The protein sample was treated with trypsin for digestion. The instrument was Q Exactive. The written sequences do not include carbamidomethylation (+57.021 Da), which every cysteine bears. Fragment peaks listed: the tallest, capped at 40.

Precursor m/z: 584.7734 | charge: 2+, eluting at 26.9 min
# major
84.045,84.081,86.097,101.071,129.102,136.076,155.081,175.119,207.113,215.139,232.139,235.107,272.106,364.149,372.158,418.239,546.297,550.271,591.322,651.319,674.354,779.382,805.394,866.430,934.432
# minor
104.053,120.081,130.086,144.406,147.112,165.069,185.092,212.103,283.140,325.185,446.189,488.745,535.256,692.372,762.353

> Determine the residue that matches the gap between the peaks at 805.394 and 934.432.
The observed gap, 129.038, agrees with the residue mass of glutamate (E), 129.043.

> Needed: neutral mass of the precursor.
First m/z − 1.00728, then × 2: 1167.532 Da.

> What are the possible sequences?
YAEMQQSVGR (confident)

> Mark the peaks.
[(175.119, "y1"), (232.139, "y2"), (418.239, "y4"), (546.297, "y5"), (674.354, "y6"), (805.394, "y7"), (934.432, "y8"), (235.107, "b2"), (364.149, "b3"), (207.113, "a2"), (84.045, "imm(E-H2O)"), (101.071, "imm(Q)"), (104.053, "imm(M)"), (136.076, "imm(Y)")]

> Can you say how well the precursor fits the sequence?
The calculated m/z equals 584.7744; accordingly, the error equals -1.7 ppm.

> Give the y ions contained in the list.
y1, y2, y4, y5, y6, y7 and y8.

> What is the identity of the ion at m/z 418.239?
The peak at m/z 418.239 is the ion y4, which here means the last 4 residues (SVGR), charge 1+.